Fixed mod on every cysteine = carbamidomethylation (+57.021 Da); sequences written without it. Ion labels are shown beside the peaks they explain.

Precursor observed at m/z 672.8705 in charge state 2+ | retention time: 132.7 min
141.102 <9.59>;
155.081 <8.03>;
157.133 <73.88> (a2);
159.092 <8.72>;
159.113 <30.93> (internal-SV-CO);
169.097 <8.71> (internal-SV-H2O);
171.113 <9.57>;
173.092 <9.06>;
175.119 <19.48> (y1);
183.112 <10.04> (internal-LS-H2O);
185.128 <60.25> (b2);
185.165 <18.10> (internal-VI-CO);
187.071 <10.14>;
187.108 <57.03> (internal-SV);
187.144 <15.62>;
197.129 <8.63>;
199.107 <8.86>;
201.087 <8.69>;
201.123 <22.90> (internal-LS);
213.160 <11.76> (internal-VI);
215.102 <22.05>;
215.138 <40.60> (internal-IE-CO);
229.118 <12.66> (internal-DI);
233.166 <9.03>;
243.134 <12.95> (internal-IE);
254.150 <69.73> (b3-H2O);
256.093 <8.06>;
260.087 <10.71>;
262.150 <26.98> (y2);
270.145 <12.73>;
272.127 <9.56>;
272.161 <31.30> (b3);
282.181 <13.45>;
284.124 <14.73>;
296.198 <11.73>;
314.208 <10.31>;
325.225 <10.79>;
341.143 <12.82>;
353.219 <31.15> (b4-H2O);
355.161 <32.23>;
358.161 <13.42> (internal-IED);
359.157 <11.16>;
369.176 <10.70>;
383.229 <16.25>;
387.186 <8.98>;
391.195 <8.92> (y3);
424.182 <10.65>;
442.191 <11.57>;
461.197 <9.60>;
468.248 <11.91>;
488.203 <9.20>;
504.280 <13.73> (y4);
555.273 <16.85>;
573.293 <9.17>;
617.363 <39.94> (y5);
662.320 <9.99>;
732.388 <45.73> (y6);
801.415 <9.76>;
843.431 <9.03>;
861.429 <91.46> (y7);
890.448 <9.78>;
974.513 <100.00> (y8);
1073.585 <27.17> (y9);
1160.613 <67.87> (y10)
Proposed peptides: {"ALSVIEDILESR": "secure"}
PTMs: none
Chemical formula: C58H101N15O21
Matched intensity: 68%
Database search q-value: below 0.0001
From protein: Flagellar motor switch protein FliG (fliG, Q1LCK5)
Residues: 96-107
Protein's organism: Cupriavidus metallidurans
Observed mass: 1343.726 Da
Residues whose order the peaks leave open: A1-L2

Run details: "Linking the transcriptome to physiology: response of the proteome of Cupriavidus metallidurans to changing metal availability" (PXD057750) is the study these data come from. This one is from Cupriavidus metallidurans CH34. The sample: medium: Tris-buffered mineral salt medium with sodium gluconate. Digest: trypsin. MS instrument: Orbitrap Exploris 480 | fragmentation: HCD.